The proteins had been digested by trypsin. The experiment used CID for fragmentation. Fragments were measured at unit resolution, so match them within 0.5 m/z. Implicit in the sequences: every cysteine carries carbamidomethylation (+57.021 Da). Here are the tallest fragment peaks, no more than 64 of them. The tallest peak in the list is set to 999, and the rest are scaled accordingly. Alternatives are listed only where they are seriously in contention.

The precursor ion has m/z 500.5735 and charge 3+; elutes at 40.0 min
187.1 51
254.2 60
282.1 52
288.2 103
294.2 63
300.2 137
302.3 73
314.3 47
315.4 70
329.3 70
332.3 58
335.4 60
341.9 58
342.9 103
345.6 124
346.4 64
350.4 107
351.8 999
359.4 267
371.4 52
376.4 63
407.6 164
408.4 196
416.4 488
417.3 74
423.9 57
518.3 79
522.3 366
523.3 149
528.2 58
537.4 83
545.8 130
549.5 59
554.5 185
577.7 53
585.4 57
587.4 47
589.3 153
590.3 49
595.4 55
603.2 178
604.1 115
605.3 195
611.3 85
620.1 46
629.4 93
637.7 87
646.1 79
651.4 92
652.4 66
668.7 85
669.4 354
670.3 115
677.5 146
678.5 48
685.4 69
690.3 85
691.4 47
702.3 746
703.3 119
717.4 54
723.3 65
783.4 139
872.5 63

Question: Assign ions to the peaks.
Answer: 294.2 (y2) | 522.3 (y4) | 669.4 (y5) | 783.4 (y6) | 577.7 (y10^2) | 603.2 (b6) | 302.3 (b6^2) | 717.4 (b7) | 359.4 (b7^2) | 416.4 (b8^2) | 554.5 (b10^2) | 677.5 (b12^2) | 651.4 (y5-18) | 350.4 (b7-18^2) | 523.3 (y4 isotope) | 670.3 (y5 isotope)

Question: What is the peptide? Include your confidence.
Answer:
1. AHHSGLNNFEVM[Oxidation]K, 0.99

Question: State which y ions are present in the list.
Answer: y2, y4, y5, y6 and y10.